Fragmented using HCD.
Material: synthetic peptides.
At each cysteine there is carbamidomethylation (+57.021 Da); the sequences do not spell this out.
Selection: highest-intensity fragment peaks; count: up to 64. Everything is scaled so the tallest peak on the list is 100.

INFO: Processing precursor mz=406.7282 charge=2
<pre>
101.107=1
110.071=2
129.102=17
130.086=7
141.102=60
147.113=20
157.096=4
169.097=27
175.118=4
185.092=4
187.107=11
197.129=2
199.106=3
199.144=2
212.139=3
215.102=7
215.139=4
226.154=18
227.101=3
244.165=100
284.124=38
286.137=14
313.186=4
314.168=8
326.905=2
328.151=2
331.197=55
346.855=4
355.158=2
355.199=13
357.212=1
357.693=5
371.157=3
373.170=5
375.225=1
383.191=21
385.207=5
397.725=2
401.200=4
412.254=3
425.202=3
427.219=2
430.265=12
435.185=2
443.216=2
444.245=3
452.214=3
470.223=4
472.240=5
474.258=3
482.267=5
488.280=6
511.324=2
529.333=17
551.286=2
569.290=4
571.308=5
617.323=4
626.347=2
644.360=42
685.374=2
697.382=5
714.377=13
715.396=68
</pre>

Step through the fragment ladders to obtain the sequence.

The neutral mass calculated from the precursor m/z 406.7282 and charge 2+ is 811.442 Da.

Take water plus a proton (19.018) as the start and read the y series from the C-terminus:
y1 147.113: +128.095 = K
y2 244.165: +97.052 = P
y3 331.197: +87.032 = S
y4 430.265: +99.068 = V
y5 529.333: +99.068 = V
y6 644.360: +115.027 = D
y7 715.396: +71.036 = A
From the final y ion to the full peptide (MH+): 97.05 = P

b ions, from the N-terminus, starting at a proton (1.007):
b2 169.097: +168.090 = possibly A + P
b3 284.124: +115.027 = D
b4 383.191: +99.067 = V
b(n) 569.290: +186.099 = possibly W, or S + V
Last b ion to MH+ minus water: 225.15 = possibly K + P

PADVVSPK matches; calculated mass 811.444 Da.

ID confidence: 99%
Peak identities:
  101.11 Imm-K
  129.10 y1-H2O
  130.09 y1-NH3
  141.10 a2
  147.11 y1
  157.10 internal-SP-CO
  169.10 b2
  185.09 internal-SP
  187.11 internal-VS
  199.14 internal-VV
  215.10 internal-DV
  226.15 y2-H2O
  244.17 y2
  284.12 b3
  286.14 internal-ADV
  313.19 y3-H2O
  314.17 y3-NH3
  331.20 y3
  355.20 a4
  383.19 b4
  385.21 internal-ADVV
  397.73 precursor-H2O++
  401.20 internal-DVVS
  412.25 y4-H2O
  430.27 y4
  511.32 y5-H2O
  529.33 y5
  551.29 b6-H2O
  569.29 b6
  626.35 y6-H2O
  644.36 y6
  697.38 y7-H2O
  715.40 y7